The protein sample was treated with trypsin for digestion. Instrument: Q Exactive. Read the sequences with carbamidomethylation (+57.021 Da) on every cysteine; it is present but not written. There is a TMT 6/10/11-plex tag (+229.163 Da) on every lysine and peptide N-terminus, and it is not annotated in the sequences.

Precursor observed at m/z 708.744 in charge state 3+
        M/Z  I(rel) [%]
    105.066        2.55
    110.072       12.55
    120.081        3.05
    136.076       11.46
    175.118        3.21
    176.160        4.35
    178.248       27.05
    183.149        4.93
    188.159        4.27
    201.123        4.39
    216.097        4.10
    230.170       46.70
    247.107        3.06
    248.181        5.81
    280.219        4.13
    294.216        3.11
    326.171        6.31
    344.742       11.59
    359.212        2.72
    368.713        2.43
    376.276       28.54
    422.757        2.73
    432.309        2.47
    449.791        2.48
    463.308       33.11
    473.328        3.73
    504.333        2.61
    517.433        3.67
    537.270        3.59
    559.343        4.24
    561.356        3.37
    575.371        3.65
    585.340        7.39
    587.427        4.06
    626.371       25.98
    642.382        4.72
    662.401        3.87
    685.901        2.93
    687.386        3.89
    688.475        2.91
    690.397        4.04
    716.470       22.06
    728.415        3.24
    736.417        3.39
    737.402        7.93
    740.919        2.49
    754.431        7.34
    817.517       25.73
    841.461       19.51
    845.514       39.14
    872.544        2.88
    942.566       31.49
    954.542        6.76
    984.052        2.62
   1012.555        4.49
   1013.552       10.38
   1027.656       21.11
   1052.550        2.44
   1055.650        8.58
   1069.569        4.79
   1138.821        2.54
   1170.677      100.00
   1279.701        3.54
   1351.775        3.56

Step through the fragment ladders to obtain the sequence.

The precursor sits at m/z 708.744 with charge 3+, so the neutral mass is 2123.210 Da.

With water plus a proton (19.018) as the starting point, the y ladder from the C-terminus reads:
y1 376.276: +357.258 = K(+229.16)
y2 463.308: +87.032 = S
y3 626.371: +163.063 = Y
y4 754.431: +128.060 = Q
y5 841.461: +87.030 = S
y6 954.542: +113.081 = L/I
y7 1069.569: +115.027 = D
y9 1279.701: +210.132 = a gap that fits L/I + P (order open)
The gap from the last y ion to the whole peptide (MH+) is 844.52, which corresponds to a gap, not read here

b ladder, read from the N-terminal end, beginning with a proton (1.007):
b1 587.427: +586.420 = K(+229.16) with the terminal +229.16
b2 716.470: +129.043 = E
b3 845.514: +129.044 = E
b4 942.566: +97.052 = P
b5 1055.650: +113.084 = L/I
b6 1170.677: +115.027 = D

The peptide in the match is KEEPIDISQYSK, at 2123.208 Da by calculation. The mass differences alone cannot distinguish L from I.

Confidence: very high, 99%
Labelled peaks: y1 +K (376.28), y2 +S (463.31), y3 +Y (626.37), y4 +Q (754.43), y5 +S (841.46), y6 +I (954.54), y7 +D (1069.57), y9 +PI (1279.70), b1 +K (587.43), b1++ (294.22), b2 +E (716.47), b3 +E (845.51), b4 +P (942.57), b5 +I (1055.65), b6 +D (1170.68), b7++ +I (642.38), b8++ +S (685.90), y4-H2O (736.42), y4-NH3 (737.40), y4-H2O++ (368.71), y7-NH3 (1052.55), b9-H2O++ (740.92), a2 (688.48), a3 (817.52), a5 (1027.66), internal IS (201.12), internal SQ (216.10), internal PID (326.17), Y immonium (136.08), intact tag (230.17)